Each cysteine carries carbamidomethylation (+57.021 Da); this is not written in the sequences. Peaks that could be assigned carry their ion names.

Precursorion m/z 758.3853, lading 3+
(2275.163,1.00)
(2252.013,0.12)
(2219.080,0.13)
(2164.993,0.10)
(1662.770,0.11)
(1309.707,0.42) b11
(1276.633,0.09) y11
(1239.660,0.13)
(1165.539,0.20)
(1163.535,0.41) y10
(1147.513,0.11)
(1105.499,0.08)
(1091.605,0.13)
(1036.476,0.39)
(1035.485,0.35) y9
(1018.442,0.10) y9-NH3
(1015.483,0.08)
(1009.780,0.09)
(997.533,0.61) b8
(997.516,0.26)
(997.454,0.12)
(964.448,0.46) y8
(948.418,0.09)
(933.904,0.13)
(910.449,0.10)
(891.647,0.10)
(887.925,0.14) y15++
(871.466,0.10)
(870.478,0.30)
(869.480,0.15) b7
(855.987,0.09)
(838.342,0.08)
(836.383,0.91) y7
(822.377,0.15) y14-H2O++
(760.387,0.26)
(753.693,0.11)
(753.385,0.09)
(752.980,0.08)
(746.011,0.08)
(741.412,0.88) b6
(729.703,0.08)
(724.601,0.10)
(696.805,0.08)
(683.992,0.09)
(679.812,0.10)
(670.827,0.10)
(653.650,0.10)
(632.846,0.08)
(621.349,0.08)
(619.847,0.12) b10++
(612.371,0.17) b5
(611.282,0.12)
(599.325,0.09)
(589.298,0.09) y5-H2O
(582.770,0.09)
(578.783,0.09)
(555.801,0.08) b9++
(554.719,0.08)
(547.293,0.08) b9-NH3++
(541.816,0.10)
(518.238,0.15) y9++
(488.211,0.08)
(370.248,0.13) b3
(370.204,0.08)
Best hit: KLQELEQQLQAQNDEMLSK [0.99]
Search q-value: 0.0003; Source protein: UBX domain-containing protein 11 (Ubxn11, Q9D572); Precursor neutral mass: 2272.134 Da; Residues whose order the peaks leave open: K1-Q3, N13-K19

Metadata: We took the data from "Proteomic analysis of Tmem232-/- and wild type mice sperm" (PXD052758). In terms of species, the sample is from Mus musculus. Sample conditions: material: sperm from caudal epididymis; time: 8 weeks old; multiplexed genotypes: Tmem232 knockout and wild type. Proteins were subjected to digestion with trypsin. MS used: timsTOF Pro. These are deconvoluted peaks, so an ion of higher charge, the precursor included, can appear at its 1+ m/z.